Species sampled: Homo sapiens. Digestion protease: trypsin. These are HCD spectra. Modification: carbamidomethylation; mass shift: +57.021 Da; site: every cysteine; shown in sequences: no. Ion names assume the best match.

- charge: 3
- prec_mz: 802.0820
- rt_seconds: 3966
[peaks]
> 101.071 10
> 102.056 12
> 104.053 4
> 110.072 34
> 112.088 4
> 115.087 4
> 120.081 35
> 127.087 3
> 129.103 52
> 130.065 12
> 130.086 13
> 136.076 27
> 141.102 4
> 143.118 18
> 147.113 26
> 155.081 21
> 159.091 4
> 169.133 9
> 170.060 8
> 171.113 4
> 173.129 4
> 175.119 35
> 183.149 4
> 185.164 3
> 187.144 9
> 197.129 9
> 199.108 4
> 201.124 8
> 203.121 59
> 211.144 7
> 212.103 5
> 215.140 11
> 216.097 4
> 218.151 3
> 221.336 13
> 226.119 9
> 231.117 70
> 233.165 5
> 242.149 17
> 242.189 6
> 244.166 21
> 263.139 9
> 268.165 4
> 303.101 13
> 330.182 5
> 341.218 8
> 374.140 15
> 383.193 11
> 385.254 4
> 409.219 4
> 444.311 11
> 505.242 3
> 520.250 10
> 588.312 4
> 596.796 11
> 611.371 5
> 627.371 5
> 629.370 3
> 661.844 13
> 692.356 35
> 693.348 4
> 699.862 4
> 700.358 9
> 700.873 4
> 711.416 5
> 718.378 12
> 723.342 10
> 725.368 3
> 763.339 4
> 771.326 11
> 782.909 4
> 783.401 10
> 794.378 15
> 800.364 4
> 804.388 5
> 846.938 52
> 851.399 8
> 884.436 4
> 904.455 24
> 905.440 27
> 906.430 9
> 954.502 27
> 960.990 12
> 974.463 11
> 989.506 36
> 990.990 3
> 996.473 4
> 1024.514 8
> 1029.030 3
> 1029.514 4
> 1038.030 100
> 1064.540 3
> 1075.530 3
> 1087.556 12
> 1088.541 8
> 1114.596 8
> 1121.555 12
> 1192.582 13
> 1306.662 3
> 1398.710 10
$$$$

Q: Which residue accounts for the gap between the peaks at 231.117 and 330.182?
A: Observed difference: 99.065. Matching residue: valine (V). Residue mass: 99.068.

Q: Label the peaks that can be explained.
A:
  175.119 y1 +R
  385.254 y3 +LP
  954.502 y8
  661.844 y11++ +PRD
  718.378 y12++ +I
  782.909 y13++ +Q(+0.98)
  846.938 y15++ +GA
  904.455 y16++ +D
  960.990 y17++ +L
  989.506 y18++ +G
  1038.030 y19++ +P
  692.356 y19+++
  1087.556 y20++ +V
  231.117 b2 +MV
  330.182 b3 +V
  1029.030 y19-H2O++
  1029.514 y19-NH3++
  1064.540 b11-H2O
  203.121 a2
  268.165 internal-PGL
  383.193 internal-PGLD
  101.071 immonium Q
  102.056 immonium E
  104.053 immonium M
  112.088 immonium R-NH3

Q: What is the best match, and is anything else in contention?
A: MVVPGLDGAQ(+0.98)IPRDPSQQELPR
Confidence: high